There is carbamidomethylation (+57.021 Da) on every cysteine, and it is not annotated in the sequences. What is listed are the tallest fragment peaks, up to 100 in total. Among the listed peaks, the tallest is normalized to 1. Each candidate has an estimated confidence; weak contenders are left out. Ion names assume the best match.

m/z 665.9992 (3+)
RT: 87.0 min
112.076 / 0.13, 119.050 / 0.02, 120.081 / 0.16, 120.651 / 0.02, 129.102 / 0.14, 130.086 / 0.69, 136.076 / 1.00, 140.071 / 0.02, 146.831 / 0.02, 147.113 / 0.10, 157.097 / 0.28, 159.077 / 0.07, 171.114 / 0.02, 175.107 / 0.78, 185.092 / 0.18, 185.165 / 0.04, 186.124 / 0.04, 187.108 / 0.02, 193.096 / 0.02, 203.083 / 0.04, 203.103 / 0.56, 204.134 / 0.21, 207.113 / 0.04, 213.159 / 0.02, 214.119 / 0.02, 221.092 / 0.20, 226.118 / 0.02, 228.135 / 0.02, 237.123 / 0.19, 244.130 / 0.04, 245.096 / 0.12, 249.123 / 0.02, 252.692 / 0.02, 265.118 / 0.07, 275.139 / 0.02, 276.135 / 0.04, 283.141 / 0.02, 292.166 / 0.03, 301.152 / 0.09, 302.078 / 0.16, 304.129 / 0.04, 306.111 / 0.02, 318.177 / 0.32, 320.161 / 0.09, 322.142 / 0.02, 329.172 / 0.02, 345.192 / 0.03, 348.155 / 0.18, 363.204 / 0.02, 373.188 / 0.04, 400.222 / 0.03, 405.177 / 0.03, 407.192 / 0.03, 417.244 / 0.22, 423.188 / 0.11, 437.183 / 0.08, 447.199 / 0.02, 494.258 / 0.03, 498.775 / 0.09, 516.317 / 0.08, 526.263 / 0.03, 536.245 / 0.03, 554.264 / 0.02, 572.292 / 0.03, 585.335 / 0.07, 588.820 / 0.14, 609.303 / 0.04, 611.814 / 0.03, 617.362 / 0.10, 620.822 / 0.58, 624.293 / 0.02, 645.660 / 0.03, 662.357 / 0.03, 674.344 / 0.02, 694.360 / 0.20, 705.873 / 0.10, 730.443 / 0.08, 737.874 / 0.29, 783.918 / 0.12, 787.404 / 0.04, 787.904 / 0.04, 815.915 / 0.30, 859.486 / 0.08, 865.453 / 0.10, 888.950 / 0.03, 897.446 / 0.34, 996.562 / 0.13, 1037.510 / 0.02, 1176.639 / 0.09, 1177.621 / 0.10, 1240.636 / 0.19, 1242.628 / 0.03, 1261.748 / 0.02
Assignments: 147.11 -> y1 +K, 204.13 -> y2 +G, 318.18 -> y3 +N, 417.24 -> y4 +V, 516.32 -> y5 +V, 617.36 -> y6 +T, 730.44 -> y7 +L, 859.49 -> y8 +E, 996.56 -> y9 +H, 498.78 -> y9++, 572.29 -> y10++ +M(ox), 1240.64 -> y11 +P, 620.82 -> y11++, 694.36 -> y12++ +F, 737.87 -> y13++ +S, 787.40 -> y14++ +V, 815.92 -> y15++ +G, 897.45 -> y16++ +Y, 203.10 -> b2 +TT, 423.19 -> b4 +YG, 129.10 -> y1-H2O, 130.09 -> y1-NH3, 186.12 -> y2-H2O, 187.11 -> y2-NH3, 301.15 -> y3-NH3, 400.22 -> y4-NH3, 1176.64 -> y11-CH4SO, 588.82 -> y11-CH4SO++, 611.81 -> y11-H2O++, 662.36 -> y12-CH4SO++, 705.87 -> y13-CH4SO++, 783.92 -> y15-CH4SO++, 865.45 -> y16-CH4SO++, 888.95 -> y16-NH3++, 185.09 -> b2-H2O, 348.16 -> b3-H2O, 405.18 -> b4-H2O, 175.11 -> a2, 157.10 -> internal GV, 193.10 -> internal YG-CO, 214.12 -> internal VN, 221.09 -> internal YG, 226.12 -> internal GVS-H2O, 237.12 -> internal TY-CO, 244.13 -> internal GVS, 245.10 -> internal PM(ox), 265.12 -> internal TY, 304.13 -> internal TYG-H2O, 320.16 -> internal YGV, 322.14 -> internal TYG, 407.19 -> internal YGVS, 120.08 -> immonium F, 136.08 -> immonium Y, 787.90 -> y14++ isotope
Peptide call: TTYGVSFPM(ox)HELTVVNGK 0.99
Molecular formula: C89H138N22O28S | Theoretical neutral mass: 1994.9772 Da | Mass error: -0.7 ppm | Share of listed intensity explained: 86% | From protein: Glutathione peroxidase (BSQ49_01250, A0A3S6QLZ5) | Location: 83-100 | Taxon: Liquorilactobacillus hordei | Precursor neutral mass: 1994.976 Da | Residues whose order the peaks leave open: none

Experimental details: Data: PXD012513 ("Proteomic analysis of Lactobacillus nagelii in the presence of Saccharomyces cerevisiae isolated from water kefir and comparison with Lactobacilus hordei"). Conditions of this sample: organism: Liquorilactobacillus hordei; strain: TMW 1.1822; material: whole culture cells; treatment: none (single culture); time: 10 hour; medium: water kefir medium. Proteolysis was carried out with trypsin. MS/MS on Q Exactive HF, fragmentation by HCD.